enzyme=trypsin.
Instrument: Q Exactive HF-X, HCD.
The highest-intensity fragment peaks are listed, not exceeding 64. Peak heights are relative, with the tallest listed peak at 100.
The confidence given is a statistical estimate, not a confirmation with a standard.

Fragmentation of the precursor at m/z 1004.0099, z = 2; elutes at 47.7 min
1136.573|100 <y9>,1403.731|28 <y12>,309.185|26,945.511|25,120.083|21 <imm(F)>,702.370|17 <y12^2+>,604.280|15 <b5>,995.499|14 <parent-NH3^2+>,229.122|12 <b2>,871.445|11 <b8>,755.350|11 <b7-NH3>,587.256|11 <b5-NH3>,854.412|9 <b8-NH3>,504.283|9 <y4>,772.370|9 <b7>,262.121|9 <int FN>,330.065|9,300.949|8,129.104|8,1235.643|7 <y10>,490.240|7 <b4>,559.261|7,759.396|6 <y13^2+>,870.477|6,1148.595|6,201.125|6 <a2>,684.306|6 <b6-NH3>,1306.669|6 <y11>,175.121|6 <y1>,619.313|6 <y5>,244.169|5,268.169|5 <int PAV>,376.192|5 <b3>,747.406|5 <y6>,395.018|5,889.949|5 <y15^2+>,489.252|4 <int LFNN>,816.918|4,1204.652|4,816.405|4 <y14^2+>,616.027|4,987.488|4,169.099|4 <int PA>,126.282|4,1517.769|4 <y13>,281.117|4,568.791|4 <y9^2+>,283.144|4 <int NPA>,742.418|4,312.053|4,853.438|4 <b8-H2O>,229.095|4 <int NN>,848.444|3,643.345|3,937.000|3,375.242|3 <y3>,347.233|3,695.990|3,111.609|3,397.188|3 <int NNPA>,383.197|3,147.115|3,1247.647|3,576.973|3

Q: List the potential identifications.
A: DLFNNPAVPYEKDEVTR
ID confidence: 0.99
Next best: nothing close

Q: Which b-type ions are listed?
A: b2, b3, b4, b5, b7 and b8.

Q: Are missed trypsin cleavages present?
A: 1, on the C-terminal side of K12.

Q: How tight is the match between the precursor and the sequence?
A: We calculate m/z 1003.9945, so the error is +15.3 ppm.